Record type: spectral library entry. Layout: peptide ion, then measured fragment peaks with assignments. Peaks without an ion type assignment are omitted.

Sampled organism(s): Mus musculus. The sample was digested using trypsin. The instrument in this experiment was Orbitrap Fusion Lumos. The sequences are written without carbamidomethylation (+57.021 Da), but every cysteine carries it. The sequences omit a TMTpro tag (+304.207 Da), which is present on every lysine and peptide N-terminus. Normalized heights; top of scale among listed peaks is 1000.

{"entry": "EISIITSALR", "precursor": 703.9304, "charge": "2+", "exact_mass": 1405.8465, "masses": [158.092, 175.118, 271.175, 288.202, 305.214, 359.240, 406.261, 434.256, 616.361, 634.372, 660.402, 694.925, 729.443, 747.456, 973.601, 1101.643, 1406.850], "heights": [106, 556, 108, 144, 288, 58, 89, 255, 90, 215, 74, 66, 59, 411, 286, 75, 1000], "ann": ["y1-NH3", "y1", "y2-NH3", "y2", "tag ion", "y3", "a1", "b1", "b3-H2O", "b3", "y6", "precursor-H2O++", "b4-H2O", "b4", "y9", "b8-H2O", "precursor"]}
Posterior probability: 0.99